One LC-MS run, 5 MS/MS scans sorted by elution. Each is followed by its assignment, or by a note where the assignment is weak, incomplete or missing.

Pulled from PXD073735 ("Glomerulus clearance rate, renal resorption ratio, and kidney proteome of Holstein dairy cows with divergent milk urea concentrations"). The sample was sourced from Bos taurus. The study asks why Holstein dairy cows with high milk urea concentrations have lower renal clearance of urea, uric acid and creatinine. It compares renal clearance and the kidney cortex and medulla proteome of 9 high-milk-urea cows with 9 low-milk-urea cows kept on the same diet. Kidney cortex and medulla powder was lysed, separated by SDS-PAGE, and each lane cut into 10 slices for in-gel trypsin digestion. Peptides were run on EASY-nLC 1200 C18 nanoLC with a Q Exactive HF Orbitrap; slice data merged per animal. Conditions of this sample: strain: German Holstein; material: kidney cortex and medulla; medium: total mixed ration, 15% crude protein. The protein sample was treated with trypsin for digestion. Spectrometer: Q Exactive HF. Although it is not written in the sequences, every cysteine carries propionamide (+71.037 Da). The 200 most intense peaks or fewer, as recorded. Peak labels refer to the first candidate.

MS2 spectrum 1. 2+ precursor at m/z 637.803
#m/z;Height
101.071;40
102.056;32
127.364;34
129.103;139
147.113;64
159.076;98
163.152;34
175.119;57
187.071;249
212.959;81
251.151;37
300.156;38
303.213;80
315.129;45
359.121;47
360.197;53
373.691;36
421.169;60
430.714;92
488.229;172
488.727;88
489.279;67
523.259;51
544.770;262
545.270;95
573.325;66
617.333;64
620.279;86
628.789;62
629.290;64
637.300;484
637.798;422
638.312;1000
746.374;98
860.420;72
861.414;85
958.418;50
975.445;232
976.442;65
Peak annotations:
y1 +K 147.113
y2 +R 303.213
y4 +GE 489.279
y5 +Q 617.333
y6 +E 746.374
y6²⁺ 373.691
y7 +N 860.420
y7²⁺ 430.714
y8 +N[Deamidated] 975.445
y8²⁺ 488.229
y9²⁺ +L 544.770
b2 +GE 187.071
b3 +L 300.156
y1-H2O 129.103
y8-NH3 958.418
a2 159.076
precursor-H2O²⁺ 628.789
precursor-NH3²⁺ 629.290
precursor²⁺ 637.798
EQG internal 315.129
N[Deamidated]NE internal 359.121
imm(Q) 101.071
imm(E) 102.056
y8²⁺+i 488.727
y9²⁺+i 545.270
y8+i 976.442
Plausible peptides:
1) GELN[Deamidated]NEQGERK: weak
2) GELNN[Deamidated]EQGERK: weak
Positional isomers that this scan does not fully resolve.
Source protein: Sodium/potassium-transporting ATPase subunit beta (ATP1B1, G3MWR4)
Organism: Bos taurus
Neutral mass: 1273.591 Da

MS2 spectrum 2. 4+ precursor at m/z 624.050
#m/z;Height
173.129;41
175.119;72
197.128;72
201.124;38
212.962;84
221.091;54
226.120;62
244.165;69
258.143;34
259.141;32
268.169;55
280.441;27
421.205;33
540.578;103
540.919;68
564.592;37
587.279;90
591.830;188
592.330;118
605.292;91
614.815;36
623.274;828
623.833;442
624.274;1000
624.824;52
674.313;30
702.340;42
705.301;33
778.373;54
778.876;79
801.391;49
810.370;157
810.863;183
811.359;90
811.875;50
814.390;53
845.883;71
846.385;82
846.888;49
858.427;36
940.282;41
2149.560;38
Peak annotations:
y6 801.391
y14²⁺ 810.370
y14³⁺ 540.578
y15²⁺ +A 845.883
b2 +YG 221.091
b4 +LS 421.205
b6 +PS 605.292
b7 +P 702.340
y2-H2O 258.143
b6-H2O 587.279
y15²⁺+i 846.385
y15²⁺+2i 846.888
Plausible peptides:
1) YGLSPSPVAPQM[Oxidation]FGNAGKEHMEK as its M+2 isotope: strong
2) YGLSPSPVAPQMFGNAGKEHM[Oxidation]EK as its M+2 isotope: very weak
Positional isomers that this scan does not fully resolve.
Source protein: Sterol carrier protein 2 (SCP2, P07857)
Organism: Bos taurus
Neutral mass: 2492.171 Da (M+2 peak)

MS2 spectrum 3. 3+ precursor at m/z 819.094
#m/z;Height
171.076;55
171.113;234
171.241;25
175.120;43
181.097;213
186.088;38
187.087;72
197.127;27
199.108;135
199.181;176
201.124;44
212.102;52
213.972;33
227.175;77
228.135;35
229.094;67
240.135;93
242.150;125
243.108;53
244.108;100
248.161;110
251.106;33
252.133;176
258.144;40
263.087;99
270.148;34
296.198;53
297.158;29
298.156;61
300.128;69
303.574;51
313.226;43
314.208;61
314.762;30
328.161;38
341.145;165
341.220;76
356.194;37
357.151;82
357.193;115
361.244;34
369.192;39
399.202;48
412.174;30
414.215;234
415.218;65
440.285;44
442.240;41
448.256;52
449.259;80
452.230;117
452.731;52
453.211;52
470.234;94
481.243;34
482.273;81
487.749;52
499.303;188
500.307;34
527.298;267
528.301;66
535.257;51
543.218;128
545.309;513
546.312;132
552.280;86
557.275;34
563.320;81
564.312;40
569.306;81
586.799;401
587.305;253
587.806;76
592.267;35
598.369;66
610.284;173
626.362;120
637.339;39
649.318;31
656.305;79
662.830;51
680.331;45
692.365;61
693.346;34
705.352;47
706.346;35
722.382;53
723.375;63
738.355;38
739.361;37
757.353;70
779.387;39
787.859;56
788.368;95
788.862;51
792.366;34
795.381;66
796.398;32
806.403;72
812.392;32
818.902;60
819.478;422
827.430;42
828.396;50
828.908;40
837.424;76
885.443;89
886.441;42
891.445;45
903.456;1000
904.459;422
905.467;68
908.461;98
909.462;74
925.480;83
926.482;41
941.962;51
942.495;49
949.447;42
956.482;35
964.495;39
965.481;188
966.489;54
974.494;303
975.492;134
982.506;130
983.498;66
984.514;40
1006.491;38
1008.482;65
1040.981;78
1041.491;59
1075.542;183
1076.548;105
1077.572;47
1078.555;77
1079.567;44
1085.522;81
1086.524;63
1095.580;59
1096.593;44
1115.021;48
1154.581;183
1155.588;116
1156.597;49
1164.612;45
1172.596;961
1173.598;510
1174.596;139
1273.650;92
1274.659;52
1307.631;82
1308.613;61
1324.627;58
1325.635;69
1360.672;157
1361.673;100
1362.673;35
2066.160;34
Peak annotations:
y2 +TK 248.161
y3 +L 361.244
y4 +W[Oxidation] 563.320
y5 +E 692.365
y6 +N 806.403
y7 +P 903.456
y7²⁺ 452.230
y8 +A 974.494
y8²⁺ 487.749
y9 +T 1075.542
y10 +P 1172.596
y10²⁺ 586.799
y11 +T 1273.650
y12 +S 1360.672
b2 +GL 171.113
b3 +W 357.193
b4 +G 414.215
b5 +L 527.298
b6 +V 626.362
b9 +NNA 925.480
b10 +G 982.506
b11 +I 1095.580
y4-H2O 545.309
y7-H2O 885.443
y8-H2O 956.482
y10-H2O 1154.581
b7-NH3 723.375
b8-NH3 837.424
b9-NH3 908.461
b10-H2O 964.495
b10-NH3 965.481
b11-H2O 1077.572
b11-NH3 1078.555
b12-H2O 1164.612
a5 499.303
a6 598.369
TP-H2O internal 181.097
NA internal 186.088
TP internal 199.108
IS internal 201.124
PN internal 212.102
NN internal 229.094
GIS-H2O internal 240.135
AGI internal 242.150
NAG internal 243.108
WG internal 244.108
GIS internal 258.144
NNA internal 300.128
VNN internal 328.161
PNE internal 341.145
NAGI internal 356.194
NNAG internal 357.151
PTAPN internal 481.243
PNEW[Oxidation] internal 543.218
PTAPNE internal 610.284
PNEW[Oxidation]L internal 656.305
PNEW[Oxidation]LT internal 757.353
b4+i 415.218
y7²⁺+i 452.731
a5+i 500.307
b5+i 528.301
y4-H2O+i 546.312
y10²⁺+i 587.305
y10²⁺+2i 587.806
y7-H2O+i 886.441
y7+i 904.459
y7+2i 905.467
b9-NH3+i 909.462
b9+i 926.482
b10-NH3+i 966.489
y8+i 975.492
y9+i 1076.548
b11-NH3+i 1079.567
b11+i 1096.593
y10-H2O+i 1155.588
y10-H2O+2i 1156.597
y10+i 1173.598
y10+2i 1174.596
y11+i 1274.659
y12+i 1361.673
y12+2i 1362.673
Plausible peptides:
1) GLWGLVNNAGISTPTAPNEW[Oxidation]LTK: moderate
Neutral mass: 2454.260 Da

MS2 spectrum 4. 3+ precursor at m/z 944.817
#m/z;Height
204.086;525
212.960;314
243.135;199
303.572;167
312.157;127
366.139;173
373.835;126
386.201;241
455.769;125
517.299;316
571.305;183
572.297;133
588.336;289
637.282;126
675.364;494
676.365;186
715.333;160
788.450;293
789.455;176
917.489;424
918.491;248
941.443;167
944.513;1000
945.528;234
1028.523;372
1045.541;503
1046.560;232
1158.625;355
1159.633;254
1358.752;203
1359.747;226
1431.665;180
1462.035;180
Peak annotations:
y4 517.299
y5 +A 588.336
y6 +S 675.364
y7 +I 788.450
y8 +E 917.489
y9 +Q 1045.541
y10 +L 1158.625
y12 +SL 1358.752
b2 +LE 243.135
b5 +SNK 572.297
b12²⁺ 637.282
y3-H2O 386.201
y5-NH3 571.305
y9-NH3 1028.523
b3-H2O 312.157
y6+i 676.365
y7+i 789.455
y8+i 918.491
y10+i 1159.633
y12+i 1359.747
Plausible peptides:
1) LESNKPAGDVDM[Oxidation]SLSLLQEISALQEK as its M+1 isotope: strong
Source protein: CAP-Gly domain containing linker protein 1 (CLIP1, A0A3Q1MMB2)
Organism: Bos taurus
Neutral mass: 2831.429 Da (M+1 peak)

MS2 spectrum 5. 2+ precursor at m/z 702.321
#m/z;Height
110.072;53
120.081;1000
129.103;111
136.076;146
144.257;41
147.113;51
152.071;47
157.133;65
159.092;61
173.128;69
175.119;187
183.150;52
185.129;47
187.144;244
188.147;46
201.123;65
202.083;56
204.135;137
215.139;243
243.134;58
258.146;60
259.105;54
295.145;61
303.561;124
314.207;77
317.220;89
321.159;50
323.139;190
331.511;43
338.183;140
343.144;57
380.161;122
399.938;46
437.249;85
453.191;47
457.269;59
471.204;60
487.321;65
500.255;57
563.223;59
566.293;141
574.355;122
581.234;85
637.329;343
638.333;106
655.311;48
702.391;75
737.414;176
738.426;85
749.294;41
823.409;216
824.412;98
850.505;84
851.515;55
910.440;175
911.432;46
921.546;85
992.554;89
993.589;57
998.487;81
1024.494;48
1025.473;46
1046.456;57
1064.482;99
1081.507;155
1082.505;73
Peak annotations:
y1 +R 175.119
y2 +Y 338.183
y3 +V 437.249
y4 +E 566.293
y5 +A 637.329
y6 +W 823.409
y7 +S 910.440
y8 +N 1024.494
y9 +G 1081.507
b2 +[Formyl]-FF 323.139
b3 +G 380.161
b5 +NS 581.234
y2-NH3 321.159
y9-NH3 1064.482
b5-H2O 563.223
a2 295.145
NS internal 202.083
GNS internal 259.105
imm(F) 120.081
imm(Y) 136.076
imm(W) 159.092
y5+i 638.333
y6+i 824.412
y9+i 1082.505
Plausible peptides:
1) [Formyl]-FFGNSWAEVYR: strong
Neutral mass: 1402.627 Da